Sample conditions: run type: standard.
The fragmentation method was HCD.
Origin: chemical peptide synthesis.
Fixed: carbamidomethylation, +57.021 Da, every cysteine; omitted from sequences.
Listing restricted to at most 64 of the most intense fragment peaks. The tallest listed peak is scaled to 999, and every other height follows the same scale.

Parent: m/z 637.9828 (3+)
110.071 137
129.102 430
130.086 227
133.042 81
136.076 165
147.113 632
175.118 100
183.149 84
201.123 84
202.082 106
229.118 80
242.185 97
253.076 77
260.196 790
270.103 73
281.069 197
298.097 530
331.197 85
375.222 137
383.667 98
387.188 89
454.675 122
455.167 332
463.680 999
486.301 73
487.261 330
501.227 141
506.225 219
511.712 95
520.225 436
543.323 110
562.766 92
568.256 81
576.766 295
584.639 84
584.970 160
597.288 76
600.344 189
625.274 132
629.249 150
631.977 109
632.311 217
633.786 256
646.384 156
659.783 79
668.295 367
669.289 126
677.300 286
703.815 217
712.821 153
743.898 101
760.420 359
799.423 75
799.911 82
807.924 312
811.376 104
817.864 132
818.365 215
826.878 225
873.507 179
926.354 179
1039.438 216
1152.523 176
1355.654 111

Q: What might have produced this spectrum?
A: CHQDRNDLLNSALDIK
Posterior probability: 0.99

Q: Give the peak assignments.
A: {"110.071": "imm. H", "129.102": "y1-18", "130.086": "y1-17", "133.042": "a1", "147.113": "y1", "201.123": "DL-28 internal", "202.082": "NS internal", "229.118": "DL internal", "242.185": "y2-18", "260.196": "y2", "270.103": "a2", "298.097": "b2", "375.222": "y3", "387.188": "SALD internal", "454.675": "b7-18^2", "455.167": "b7-17^2", "463.680": "b7^2", "511.712": "b8-17^2", "520.225": "b8^2", "568.256": "b9-17^2", "576.766": "b9^2", "584.639": "y15^3", "584.970": "y15^3 iso1", "625.274": "b10-17^2", "631.977": "precursor-18^3", "632.311": "precursor-17^3", "633.786": "b10^2", "668.295": "b11-18^2", "677.300": "b11^2", "703.815": "b12-18^2", "712.821": "b12^2", "743.898": "y13^2", "760.420": "y7", "807.924": "y14^2", "817.864": "b14-18^2", "818.365": "b14-17^2", "826.878": "b14^2", "873.507": "y8", "926.354": "b7", "1039.438": "b8", "1152.523": "b9"}